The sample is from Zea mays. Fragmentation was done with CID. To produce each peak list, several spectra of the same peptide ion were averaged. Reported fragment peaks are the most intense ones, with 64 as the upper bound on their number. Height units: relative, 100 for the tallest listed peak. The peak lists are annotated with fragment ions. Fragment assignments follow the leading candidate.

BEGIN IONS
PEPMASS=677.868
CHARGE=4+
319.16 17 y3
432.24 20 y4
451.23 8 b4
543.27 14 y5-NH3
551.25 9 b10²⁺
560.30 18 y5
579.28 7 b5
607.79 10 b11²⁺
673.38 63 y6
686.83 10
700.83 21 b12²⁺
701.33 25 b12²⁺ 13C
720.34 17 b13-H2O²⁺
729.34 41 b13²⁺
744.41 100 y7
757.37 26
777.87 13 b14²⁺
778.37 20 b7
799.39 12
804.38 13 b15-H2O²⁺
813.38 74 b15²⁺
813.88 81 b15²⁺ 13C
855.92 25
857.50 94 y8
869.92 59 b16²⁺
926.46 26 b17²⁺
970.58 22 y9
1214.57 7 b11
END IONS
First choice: EALHQAQEGHLWGPALILALQLGDK 99%
Theoretical neutral mass: 2707.4446 Da
Matched intensity: 91%
Backbone bonds with an ion: 16 of 24